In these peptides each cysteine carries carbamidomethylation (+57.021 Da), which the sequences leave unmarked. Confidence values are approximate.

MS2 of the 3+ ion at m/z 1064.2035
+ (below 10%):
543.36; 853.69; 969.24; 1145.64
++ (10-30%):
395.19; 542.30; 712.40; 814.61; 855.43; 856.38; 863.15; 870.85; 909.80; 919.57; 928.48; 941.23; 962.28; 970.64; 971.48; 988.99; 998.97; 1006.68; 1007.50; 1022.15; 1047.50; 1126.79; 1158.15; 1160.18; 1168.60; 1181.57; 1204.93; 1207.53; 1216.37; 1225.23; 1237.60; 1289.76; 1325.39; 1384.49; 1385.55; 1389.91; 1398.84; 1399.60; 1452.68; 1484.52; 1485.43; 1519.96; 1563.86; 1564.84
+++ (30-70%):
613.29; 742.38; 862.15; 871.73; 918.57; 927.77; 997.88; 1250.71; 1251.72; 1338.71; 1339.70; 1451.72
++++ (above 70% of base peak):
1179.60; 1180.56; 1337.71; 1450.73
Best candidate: EEATSGK(+6.02)M(+15.99)QGTLEDQIISANPLLEAFGNAK(+6.02), probability 0.90
Error: -0.5 ppm; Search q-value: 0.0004; Neutral mass: 3189.589 Da; Order not fixed by the main ion series: E1-E13, D14-Q15, N20-L22, G27-N28
Assignments: 395.19 [y4] | 542.30 [y5] | 543.36 [y5 iso1] | 613.29 [y6] | 742.38 [y7] | 814.61 [b15^2] | 855.43 [y8] | 870.85 [b16^2] | 918.57 [b17-H2O^2] | 927.77 [b17^2] | 1006.68 [b19^2] | 1168.60 [b22^2 or y22^2] | 1179.60 [y11] | 1180.56 [y11 iso1] | 1225.23 [b23^2] | 1237.60 [b12-H2O] | 1250.71 [y12] | 1289.76 [b24^2] | 1325.39 [b25^2] | 1337.71 [y13] | 1338.71 [y13 iso1] | 1384.49 [b13] | 1385.55 [b13 iso1] | 1389.91 [b26-H2O^2] | 1398.84 [b26^2] | 1450.73 [y14] | 1451.72 [y14 iso1] | 1484.52 [b28^2] | 1519.96 [b29^2] | 1563.86 [y15] | 1564.84 [y15 iso1]

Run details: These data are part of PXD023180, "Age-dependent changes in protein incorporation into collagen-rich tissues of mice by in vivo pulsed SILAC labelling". Sample source (organism): Mus musculus. Conditions of this sample: treatment: pulsed SILAC heavy lysine diet. The peptides result from digestion with trypsin. The data were collected using CID fragmentation. Fragments were measured at unit resolution, so match them within 0.5 m/z.